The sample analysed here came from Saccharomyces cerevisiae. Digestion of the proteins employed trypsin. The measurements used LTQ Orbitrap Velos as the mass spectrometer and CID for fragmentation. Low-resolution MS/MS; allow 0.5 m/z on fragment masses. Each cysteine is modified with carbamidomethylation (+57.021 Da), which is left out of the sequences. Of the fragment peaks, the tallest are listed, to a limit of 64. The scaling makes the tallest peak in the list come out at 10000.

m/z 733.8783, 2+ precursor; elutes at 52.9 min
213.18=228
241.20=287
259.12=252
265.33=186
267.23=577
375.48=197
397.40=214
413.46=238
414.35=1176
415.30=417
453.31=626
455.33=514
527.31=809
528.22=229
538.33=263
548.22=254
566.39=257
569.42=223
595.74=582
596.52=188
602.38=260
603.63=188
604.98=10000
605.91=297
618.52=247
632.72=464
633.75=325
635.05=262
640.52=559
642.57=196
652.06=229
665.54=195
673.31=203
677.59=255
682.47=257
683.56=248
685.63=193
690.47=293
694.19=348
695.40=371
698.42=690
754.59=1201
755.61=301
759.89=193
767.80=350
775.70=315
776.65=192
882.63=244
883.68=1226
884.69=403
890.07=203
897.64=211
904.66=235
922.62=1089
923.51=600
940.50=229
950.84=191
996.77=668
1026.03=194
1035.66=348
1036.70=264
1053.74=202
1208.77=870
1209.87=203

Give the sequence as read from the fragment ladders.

For the precursor at m/z 733.8783 in charge state 2+, the neutral mass is 1465.742 Da.

Here is the y series, read from the C-terminus and starting from water plus a proton (19.018):
y2 267.23: +248.21 = a gap (could be F + T, or M(+15.99) + T, in either order)
y3 414.35: +147.12 = F
y4 527.31: +112.96 = L/I
y5 640.52: +113.21 = L/I
y6 754.59: +114.07 = N
y7 883.68: +129.09 = E
y8 996.77: +113.09 = L/I
y10 1208.77: +212.00 = a gap (could be D + P, or L/I + V, in either order)
MH+ - last y ion: 257.98 = a gap consistent with E + E

b series, reading in from the N-terminus, initial value a proton (1.007):
b2 259.12: +258.11 = a gap consistent with E + E
b ion 940.50: +681.38 = a gap that this step does not resolve
b ion 1053.74: +113.24 = L/I
From the last b ion to the whole peptide (MH+ - H2O): 395.00 = a gap that this step does not resolve

These singly charged ions give only part of the sequence: [258.11 Da][212.00 Da]LENLLF[248.21 Da]. Each L may be isoleucine.

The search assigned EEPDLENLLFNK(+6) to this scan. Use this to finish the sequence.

- EE: calculated 258.085, observed 258.11
- PD: calculated 212.080, observed 212.00
- NK(+6): calculated 248.158, observed 248.21
Whole peptide: calculated 1465.740 Da, measured 1465.742.

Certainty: very strong
Explained peaks: y2 at 267.23 | y3 at 414.35 | y4 at 527.31 | y5 at 640.52 | y6 at 754.59 | y7 at 883.68 | y8 at 996.77 | y10 at 1208.77 | y10++ at 604.98 | b2 at 259.12 | b8 at 940.50 | b9 at 1053.74 | y3-NH3 at 397.40 | b2-H2O at 241.20 | b4-H2O at 453.31 | b5-H2O at 566.39 | b6-H2O at 695.40 | b8-H2O at 922.62 | b9-H2O at 1035.66 | y3 M+1 at 415.30 | y4 M+1 at 528.22 | y6 M+1 at 755.61 | y7 M+1 at 884.69 | y10 M+1 at 1209.87